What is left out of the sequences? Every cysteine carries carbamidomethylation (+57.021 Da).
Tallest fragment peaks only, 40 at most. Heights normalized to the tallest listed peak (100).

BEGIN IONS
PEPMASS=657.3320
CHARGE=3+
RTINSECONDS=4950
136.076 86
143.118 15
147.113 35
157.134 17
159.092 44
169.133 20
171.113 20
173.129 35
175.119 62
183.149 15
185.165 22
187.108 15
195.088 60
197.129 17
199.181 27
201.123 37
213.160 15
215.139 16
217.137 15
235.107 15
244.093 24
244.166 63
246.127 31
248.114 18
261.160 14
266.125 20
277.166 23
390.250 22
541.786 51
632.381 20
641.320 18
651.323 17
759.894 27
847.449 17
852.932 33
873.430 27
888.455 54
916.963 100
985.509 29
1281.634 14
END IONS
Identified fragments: 175.119 -> y1+, 847.449 -> y6+, 759.894 -> y13++, 852.932 -> y14++, 888.455 -> y15++, 916.963 -> y16++, 195.088 -> b2+, 266.125 -> b3+, 246.127 -> y3-NH3++, 248.114 -> b3-H2O+, 651.323 -> prec-H2O+++, 159.092 -> Imm-W
ID: HGAWGNSAVSRPLEFWR - 90%
Mods: none
Chemical formula: C90H128N28O23
Monoisotopic mass: 1968.9707 Da
Precursor mass error: +1.8 ppm
Share of listed intensity explained: 40%
Cleavages seen: 6 of 16
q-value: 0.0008
Protein match: Lipopolysaccharide-responsive and beige-like anchor protein (LRBA, P50851)
Species: Homo sapiens
Neutral mass: 1968.974 Da
Residues whose order the peaks leave open: G5-R11, P12-W16

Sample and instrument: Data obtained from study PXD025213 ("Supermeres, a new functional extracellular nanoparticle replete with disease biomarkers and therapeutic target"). The sample material stems from Homo sapiens. Proteins were proteolysed with trypsin. For these measurements the instrument was Q Exactive Plus and fragmentation was done by HCD.